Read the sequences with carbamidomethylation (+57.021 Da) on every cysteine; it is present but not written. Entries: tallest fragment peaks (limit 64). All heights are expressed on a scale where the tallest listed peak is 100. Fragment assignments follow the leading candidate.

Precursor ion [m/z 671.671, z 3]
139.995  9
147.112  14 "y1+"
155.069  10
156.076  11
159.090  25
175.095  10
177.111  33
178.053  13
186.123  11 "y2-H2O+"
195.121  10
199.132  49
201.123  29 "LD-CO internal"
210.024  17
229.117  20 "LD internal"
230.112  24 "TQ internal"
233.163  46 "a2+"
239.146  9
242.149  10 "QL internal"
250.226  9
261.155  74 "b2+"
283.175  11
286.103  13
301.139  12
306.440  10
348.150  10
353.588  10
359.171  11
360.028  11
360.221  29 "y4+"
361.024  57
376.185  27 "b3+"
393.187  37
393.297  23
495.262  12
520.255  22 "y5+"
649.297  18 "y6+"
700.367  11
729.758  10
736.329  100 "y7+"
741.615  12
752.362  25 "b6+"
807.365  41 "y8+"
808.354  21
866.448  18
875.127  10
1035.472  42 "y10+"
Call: FLDFTQLIDLASECVGGK 99%
Calculated mass: 2011.9925 Da | Source protein: Probable inactive allantoicase (Allc, Q9JHX6) | Residues: 13-30

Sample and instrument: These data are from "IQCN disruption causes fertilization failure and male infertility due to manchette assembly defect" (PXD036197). The biological source of the sample is Mus musculus. Sample conditions: strain: C57BL/6J; material: testis; time: 8 weeks of age; extract: calmodulin immunoprecipitation eluate. Digestion enzyme: trypsin. The spectra were recorded on Q Exactive HF. Fragments with a clear isotope pattern were recalculated as singly charged ions.